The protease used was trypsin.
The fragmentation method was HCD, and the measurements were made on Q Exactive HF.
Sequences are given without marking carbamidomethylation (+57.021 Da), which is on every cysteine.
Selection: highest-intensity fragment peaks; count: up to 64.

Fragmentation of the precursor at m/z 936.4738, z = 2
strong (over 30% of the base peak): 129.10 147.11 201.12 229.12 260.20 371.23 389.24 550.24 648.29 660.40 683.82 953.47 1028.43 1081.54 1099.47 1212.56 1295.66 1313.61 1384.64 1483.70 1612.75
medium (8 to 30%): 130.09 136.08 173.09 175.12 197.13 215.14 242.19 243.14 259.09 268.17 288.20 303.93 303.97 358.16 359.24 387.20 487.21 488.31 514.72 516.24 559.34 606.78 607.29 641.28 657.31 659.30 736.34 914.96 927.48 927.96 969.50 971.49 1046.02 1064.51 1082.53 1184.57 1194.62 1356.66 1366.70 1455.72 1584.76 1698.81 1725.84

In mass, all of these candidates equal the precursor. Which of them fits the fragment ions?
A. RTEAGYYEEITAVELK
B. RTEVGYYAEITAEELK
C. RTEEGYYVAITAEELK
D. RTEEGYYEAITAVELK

Best fit: D

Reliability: confident, 99%
Marked peaks: y1 (147.11), y2 (260.20), y3 (389.24), y4 (488.31), y5 (559.34), y6 (660.40), b3 (387.20), b4 (516.24), b6 (736.34), b8 (1028.43), b8 2+ (514.72), b9 (1099.47), b9 2+ (550.24), b10 (1212.56), b10 2+ (606.78), b11 (1313.61), b11 2+ (657.31), b12 (1384.64), b13 (1483.70), b14 (1612.75), b15 (1725.84), y1-H2O (129.10), y1-NH3 (130.09), y2-H2O (242.19), y3-H2O (371.23), y15-NH3 (1698.81), b11-H2O 2+ (648.29), b12-H2O 2+ (683.82), a13 (1455.72), a14 (1584.76), precursor-H2O 2+ (927.48), precursor-NH3 2+ (927.96), int. TA (173.09), int. IT-H2O (197.13), int. VE-CO (201.12), int. IT (215.14), int. VE (229.12), int. EL (243.14), int. EE (259.09), Imm-Y (136.08), b10 2+ iso1 (607.29)